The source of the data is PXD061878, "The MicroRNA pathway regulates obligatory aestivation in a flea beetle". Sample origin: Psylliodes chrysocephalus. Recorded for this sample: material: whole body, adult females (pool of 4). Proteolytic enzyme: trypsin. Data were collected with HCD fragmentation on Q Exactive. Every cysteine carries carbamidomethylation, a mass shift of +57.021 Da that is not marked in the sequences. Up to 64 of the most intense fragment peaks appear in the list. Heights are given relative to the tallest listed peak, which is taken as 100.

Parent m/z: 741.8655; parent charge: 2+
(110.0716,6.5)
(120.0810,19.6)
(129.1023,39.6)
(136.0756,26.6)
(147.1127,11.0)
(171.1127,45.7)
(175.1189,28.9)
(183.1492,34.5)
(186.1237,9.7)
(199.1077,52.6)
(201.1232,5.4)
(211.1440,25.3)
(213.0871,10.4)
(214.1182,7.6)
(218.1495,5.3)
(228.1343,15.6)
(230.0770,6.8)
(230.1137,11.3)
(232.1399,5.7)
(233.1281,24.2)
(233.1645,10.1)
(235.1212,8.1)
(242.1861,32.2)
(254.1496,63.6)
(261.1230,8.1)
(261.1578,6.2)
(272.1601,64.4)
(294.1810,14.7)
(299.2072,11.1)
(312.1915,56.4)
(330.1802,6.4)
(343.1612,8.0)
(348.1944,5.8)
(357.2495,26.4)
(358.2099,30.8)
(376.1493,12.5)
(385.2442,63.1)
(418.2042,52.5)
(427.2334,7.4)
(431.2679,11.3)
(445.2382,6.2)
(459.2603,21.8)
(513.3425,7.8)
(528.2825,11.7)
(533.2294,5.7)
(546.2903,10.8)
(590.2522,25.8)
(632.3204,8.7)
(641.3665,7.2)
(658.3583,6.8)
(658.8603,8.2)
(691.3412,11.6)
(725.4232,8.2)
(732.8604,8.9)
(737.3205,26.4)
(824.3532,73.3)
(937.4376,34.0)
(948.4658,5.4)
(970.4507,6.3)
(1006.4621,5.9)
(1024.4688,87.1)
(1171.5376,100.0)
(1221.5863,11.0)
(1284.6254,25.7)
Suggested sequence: TPIFSLSFGDGADR (very strong, 99%)
Modifications: none
Calculated mass: 1481.7151 Da
Mass error: +0.9 ppm
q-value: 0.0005
Protein: Inter-alpha-trypsin inhibitor heavy chain H4-like (PSYICH_LOCUS13142, A0A9P0D8H6)
Location: 474-487
Neutral mass: 1481.716 Da
Order not shown by the fragments: G11-D13
Peak annotations: 1171.5376 y11 | 1024.4688 y10 | 824.3532 y8 | 312.1915 b3 | 199.1077 b2 | 418.2042 y4 | 171.1127 a2 | 183.1492 int(PI-CO) | 937.4376 y9 | 358.2099 int(PIF) | 175.1189 y1 | 737.3205 y7 | 590.2522 y6 | 1284.6254 y12 | 211.1440 int(PI) | 459.2603 b4 | 120.0810 imm(F) | 294.1810 b3-H2O | 528.2825 b5-H2O | 691.3412 y13++ | 431.2679 a4 | 546.2903 b5 | 233.1645 int(IF-CO) | 732.8604 parent-H2O++ | 641.3665 b6-H2O | 230.0770 int(GDG) | 330.1802 int(IFS-H2O) | 261.1578 int(IF) | 1006.4621 y10-H2O | 348.1944 int(IFS) | 533.2294 y5 | 201.1232 int(SL)